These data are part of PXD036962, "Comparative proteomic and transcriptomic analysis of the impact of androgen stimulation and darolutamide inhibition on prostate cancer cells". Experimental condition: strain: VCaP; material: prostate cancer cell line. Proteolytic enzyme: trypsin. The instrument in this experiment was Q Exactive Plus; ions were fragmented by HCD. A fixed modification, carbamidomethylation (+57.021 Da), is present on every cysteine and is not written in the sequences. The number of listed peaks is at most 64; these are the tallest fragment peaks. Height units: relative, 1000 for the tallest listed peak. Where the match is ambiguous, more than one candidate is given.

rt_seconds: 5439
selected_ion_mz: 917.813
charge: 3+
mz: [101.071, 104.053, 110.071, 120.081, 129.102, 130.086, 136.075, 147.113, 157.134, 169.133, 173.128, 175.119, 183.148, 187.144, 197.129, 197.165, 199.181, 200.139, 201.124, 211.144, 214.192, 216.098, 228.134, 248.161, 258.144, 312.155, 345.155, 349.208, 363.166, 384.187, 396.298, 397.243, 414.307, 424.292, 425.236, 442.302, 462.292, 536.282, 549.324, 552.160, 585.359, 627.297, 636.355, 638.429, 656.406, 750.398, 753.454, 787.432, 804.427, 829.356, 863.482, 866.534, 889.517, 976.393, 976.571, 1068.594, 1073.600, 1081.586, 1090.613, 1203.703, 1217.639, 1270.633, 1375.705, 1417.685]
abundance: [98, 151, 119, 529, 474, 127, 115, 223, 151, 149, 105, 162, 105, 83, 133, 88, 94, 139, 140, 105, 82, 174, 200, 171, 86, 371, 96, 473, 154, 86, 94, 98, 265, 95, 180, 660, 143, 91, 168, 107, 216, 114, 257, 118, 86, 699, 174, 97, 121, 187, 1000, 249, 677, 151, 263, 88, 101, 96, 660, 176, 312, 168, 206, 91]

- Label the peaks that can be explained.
  y1 = 147.113, y2 = 248.161, y3 = 349.208, y4 = 462.292, y5 = 549.324, y6 = 636.355, y7 = 750.398, y8 = 863.482, y9 = 976.571, y10 = 1090.613, y11 = 1203.703, b4 = 442.302, b6 = 638.429, b7 = 753.454, b8 = 866.534, b10 = 1068.594, b13 = 1417.685, y1-18 = 129.102, y1-17 = 130.086, b4-18 = 424.292, a2 = 214.192, a4 = 414.307, internal PV-28 = 169.133, internal IS-28 = 173.128, internal IP-28 = 183.148, internal PV = 197.129, internal LN-28 = 200.139, internal IS = 201.124, internal IP = 211.144, internal LN = 228.134, internal PVD = 312.155, internal SIPV = 397.243, internal PVDISD = 627.297, imm. M = 104.053

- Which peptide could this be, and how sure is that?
  #1 KISIPVDISDSDM[Oxidation]MLNIINSSITTK	very likely
#2 KISIPVDISDSDMM[Oxidation]LNIINSSITTK	long shot
The doubt is over which residue is modified.

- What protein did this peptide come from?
  T-complex protein 1 subunit gamma (CCT3, P49368), residues 139 to 163.

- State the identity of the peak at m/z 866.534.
  You are looking at b8 at m/z 866.534, which corresponds to the first 8 residues (KISIPVDI), charge 1+.

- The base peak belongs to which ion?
  m/z 863.482 = y8; the last 8 residues (INSSITTK), charge 1+.

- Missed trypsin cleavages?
  1 left uncut: after K1.